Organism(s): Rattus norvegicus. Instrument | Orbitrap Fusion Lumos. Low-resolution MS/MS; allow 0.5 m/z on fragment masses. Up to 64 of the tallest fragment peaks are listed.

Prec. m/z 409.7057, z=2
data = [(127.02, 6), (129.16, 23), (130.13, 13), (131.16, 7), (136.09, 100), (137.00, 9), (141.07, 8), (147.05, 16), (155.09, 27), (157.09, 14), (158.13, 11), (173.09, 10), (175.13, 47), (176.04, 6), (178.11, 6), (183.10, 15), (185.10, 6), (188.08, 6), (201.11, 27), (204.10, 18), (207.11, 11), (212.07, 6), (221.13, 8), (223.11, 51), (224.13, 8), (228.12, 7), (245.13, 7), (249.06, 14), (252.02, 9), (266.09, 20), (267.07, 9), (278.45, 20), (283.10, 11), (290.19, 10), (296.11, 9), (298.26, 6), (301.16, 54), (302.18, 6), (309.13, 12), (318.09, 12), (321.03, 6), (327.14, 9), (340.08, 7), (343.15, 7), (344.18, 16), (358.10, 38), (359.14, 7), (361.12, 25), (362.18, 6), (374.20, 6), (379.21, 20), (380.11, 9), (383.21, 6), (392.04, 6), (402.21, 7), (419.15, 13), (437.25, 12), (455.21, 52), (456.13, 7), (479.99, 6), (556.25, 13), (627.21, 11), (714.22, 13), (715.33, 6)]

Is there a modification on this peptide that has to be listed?
Yes. Modification entry: acetylation on the N-terminus.

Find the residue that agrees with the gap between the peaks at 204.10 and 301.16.
Measured gap 97.06 versus residue mass 97.05: a match to proline (P).

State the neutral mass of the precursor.
Neutral mass = 2 × (m/z − 1.00728) = 817.397 Da.

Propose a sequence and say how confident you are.
[Acetyl]-ASYPGPGK (0.99)

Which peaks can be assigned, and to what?
- y1-H2O, 129.16
- imm Y, 136.09
- y1, 147.05
- a2, 173.09
- b2-H2O, 183.10
- b2, 201.11
- y2, 204.10
- y5++, 228.12
- y3-H2O, 283.10
- y3, 301.16
- y4, 358.10
- y4 13C, 359.14
- y5, 455.21
- y5 13C, 456.13

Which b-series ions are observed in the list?
b2.

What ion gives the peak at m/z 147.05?
The annotation at m/z 147.05 is y1, which stands for the last residue (K), charge 1+.

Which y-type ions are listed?
y1, y2, y3, y4 and y5.